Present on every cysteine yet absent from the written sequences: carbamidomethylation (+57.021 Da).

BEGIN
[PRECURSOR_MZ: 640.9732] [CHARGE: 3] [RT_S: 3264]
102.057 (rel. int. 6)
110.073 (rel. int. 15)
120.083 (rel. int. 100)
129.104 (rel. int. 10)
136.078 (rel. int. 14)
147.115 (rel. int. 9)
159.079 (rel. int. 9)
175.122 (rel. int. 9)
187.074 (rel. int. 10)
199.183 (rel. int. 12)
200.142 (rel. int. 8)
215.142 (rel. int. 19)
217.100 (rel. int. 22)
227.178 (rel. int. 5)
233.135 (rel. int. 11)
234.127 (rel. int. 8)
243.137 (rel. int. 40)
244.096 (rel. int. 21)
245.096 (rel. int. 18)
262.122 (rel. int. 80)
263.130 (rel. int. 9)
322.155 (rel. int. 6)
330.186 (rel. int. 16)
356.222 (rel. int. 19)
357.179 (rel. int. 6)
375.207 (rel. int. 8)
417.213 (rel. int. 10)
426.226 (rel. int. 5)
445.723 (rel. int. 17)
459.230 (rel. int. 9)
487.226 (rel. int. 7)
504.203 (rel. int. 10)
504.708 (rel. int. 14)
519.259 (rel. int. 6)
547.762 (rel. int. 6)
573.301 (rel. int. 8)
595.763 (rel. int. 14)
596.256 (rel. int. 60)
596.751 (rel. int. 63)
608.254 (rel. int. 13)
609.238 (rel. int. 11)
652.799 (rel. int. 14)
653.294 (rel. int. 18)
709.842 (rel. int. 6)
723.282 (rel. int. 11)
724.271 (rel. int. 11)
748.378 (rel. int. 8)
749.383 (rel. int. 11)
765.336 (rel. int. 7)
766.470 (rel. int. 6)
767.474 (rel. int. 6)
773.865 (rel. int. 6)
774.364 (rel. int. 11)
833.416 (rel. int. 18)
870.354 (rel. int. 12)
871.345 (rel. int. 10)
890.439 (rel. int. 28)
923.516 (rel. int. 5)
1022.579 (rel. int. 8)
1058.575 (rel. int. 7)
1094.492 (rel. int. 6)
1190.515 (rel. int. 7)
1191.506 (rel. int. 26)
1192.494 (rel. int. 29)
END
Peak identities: 175.122 y(1) +R | 608.254 y(5) | 723.282 y(6) +N(deam) | 870.354 y(7) +F | 504.203 y(8)^2 +H | 1191.506 y(10) +PS | 596.256 y(10)^2 | 652.799 y(11)^2 +I | 773.865 y(13)^2 +EI | 262.122 b(2) +FN | 375.207 b(3) +I | 765.336 y(13)-NH3^2 | 245.096 b(2)-NH3 | 487.226 b(4)-NH3 | 234.127 a(2) | 322.155 internal PSH | 356.222 internal IEI | 102.057 imm. E | 110.073 imm. H | 120.083 imm. F | 774.364 y(13)^2 iso1
Rank 1: FNIEIIPSHFN(deam)GECSR
Est. probability: 85%
Not ruled out: none of these (15%)
PTMs: deamidation on N11 | Molecular formula: C84H125N23O27S | Backbone bonds with an ion: 9 of 15 | Order taken from the database: F1-N2, E4-I5, P7-S8, G12-S15

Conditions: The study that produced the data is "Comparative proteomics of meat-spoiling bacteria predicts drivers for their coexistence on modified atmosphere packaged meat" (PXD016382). Sample details: material: bacterial cells; medium: meat simulation medium; time: exponential growth phase. Digestion was done with trypsin. Fragment spectra were generated by HCD and measured on Q Exactive HF-X.